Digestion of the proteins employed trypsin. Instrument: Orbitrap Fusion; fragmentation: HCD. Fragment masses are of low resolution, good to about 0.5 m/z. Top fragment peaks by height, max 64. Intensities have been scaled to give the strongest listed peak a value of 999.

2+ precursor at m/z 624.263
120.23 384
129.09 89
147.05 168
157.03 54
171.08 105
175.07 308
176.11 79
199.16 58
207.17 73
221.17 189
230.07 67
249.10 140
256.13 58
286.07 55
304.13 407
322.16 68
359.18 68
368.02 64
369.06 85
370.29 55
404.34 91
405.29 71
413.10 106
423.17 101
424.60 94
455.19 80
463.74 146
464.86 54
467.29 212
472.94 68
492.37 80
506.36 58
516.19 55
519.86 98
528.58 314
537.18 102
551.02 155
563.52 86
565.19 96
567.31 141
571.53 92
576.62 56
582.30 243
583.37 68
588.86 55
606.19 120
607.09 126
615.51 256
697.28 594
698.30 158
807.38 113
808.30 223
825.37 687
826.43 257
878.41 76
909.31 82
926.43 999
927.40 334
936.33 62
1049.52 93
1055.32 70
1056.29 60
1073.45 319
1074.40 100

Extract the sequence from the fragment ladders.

Taking the precursor at m/z 624.263 with its charge of 2+, we get a neutral mass of 1246.511 Da.

y ladder, read from the C-terminal end, beginning with water plus a proton (19.018):
y2 304.13: +285.11 = a mass that would fit E + R, or V + W
y3 467.29: +163.16 = Y
y4 582.30: +115.01 = D
y5 697.28: +114.98 = D
y6 825.37: +128.09 = K/Q
y7 926.43: +101.06 = T
y8 1073.45: +147.02 = F
Last y ion to MH+: 174.07 = a mass that would fit S + S

b ladder, starting at 1.007 for a proton, read from the N-terminus:
b ion 322.16: +321.15 = a gap (residues unknown)
b ion 423.17: +101.01 = T

Result: <gap 174.07>FT(K/Q)DDY<gap 285.11>, incomplete where a mass is shown.

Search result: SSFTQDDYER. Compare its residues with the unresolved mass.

SS weighs 174.064, for the gap of 174.07.
ER weighs 285.144, for the gap of 285.11.
Its calculated mass is 1246.510 Da, and the precursor gives 1246.511.

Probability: 0.99
Ion assignments: y2 at 304.13, y3 at 467.29, y4 at 582.30, y5 at 697.28, y6 at 825.37, y6++ at 413.10, y7 at 926.43, y7++ at 463.74, y8 at 1073.45, y8++ at 537.18, b3 at 322.16, b4 at 423.17, y2-H2O at 286.07, y4-NH3 at 565.19, y6-H2O at 807.38, y6-NH3 at 808.30, y6-H2O++ at 404.34, y7-NH3 at 909.31, b2-H2O at 157.03, a2 at 147.05, b2 or y1 at 175.07, precursor-H2O++ at 615.51, immonium F at 120.23, y4 isotope at 583.37, y5 isotope at 698.30, y6 isotope at 826.43, y7 isotope at 927.40, y8 isotope at 1074.40